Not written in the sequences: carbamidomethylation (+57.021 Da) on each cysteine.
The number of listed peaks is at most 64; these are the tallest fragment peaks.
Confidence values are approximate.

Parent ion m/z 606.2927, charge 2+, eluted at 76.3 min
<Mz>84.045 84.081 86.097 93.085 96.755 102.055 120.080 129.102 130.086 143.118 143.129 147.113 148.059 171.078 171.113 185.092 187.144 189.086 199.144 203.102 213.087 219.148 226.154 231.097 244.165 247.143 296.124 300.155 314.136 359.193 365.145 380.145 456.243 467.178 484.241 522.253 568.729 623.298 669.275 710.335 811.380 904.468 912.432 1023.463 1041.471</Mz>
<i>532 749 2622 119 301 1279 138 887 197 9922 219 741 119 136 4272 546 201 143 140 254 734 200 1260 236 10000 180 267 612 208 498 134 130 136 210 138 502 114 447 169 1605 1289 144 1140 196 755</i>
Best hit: GLETTSTYDPK
Confidence: very high, 99%
Could also be: n/a
Modifications: none
Formula: C52H82N12O21
Theoretical neutral mass: 1210.5717 Da
Cleavages seen: 9 of 10
Measured neutral mass: 1210.571 Da
Order not fixed by the main ion series: G1-L2
Fragment annotation:
m/z 244.165: y2
m/z 143.118: a2
m/z 171.113: b2
m/z 86.097: immonium L/I
m/z 710.335: y6
m/z 811.380: y7
m/z 102.055: immonium E
m/z 226.154: y2-H2O
m/z 912.432: y8
m/z 129.102: y1-H2O
m/z 1041.471: y9
m/z 84.081: immonium K-NH3
m/z 147.113: y1
m/z 213.087: internal-DP
m/z 300.155: b3
m/z 185.092: internal-DP-CO
m/z 84.045: immonium E-H2O
m/z 522.253: y4
m/z 359.193: y3
m/z 623.298: y5
m/z 203.102: internal-TT
m/z 231.097: internal-ET
m/z 467.178: internal-STYD
m/z 130.086: y1-NH3
m/z 1023.463: y9-H2O
m/z 189.086: internal-TS
m/z 484.241: b5-H2O
m/z 171.078: internal-TS-H2O
m/z 380.145: internal-TYD

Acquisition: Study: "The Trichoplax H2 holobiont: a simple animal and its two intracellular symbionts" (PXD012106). Source organism: Trichoplax sp. H2. Conditions of this sample: material: whole animals. Protein digestion was performed with trypsin. Note that the data were acquired on Q Exactive with HCD fragmentation.